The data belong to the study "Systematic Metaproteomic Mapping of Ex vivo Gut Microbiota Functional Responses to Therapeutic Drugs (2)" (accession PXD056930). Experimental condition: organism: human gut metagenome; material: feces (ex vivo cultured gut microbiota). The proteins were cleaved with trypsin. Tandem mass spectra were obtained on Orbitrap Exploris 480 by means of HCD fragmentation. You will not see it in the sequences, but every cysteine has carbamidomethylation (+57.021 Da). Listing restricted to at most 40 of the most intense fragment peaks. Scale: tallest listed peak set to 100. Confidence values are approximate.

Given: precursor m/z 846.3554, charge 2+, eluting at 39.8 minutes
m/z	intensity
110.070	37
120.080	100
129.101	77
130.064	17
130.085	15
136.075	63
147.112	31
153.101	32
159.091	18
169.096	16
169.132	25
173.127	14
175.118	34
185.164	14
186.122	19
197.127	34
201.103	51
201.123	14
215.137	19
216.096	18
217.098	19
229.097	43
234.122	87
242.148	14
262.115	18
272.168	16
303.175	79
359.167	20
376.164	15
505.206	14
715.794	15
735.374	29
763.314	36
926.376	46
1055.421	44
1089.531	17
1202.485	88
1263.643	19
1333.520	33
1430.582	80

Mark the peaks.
[(175.118, "y1"), (303.175, "y2"), (763.314, "y6"), (926.376, "y7"), (1055.421, "y8"), (1202.485, "y9"), (1333.520, "y10"), (1430.582, "y11"), (715.794, "y11 2+"), (262.115, "b2"), (359.167, "b3"), (234.122, "a2"), (201.103, "int(PM-CO)"), (229.097, "int(PM)"), (376.164, "int(FPM)"), (505.206, "int(PMFE)"), (120.080, "immonium F"), (136.075, "immonium Y")]

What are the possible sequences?
NFPMFEYSEEDQR (99%)

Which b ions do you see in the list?
b2 and b3.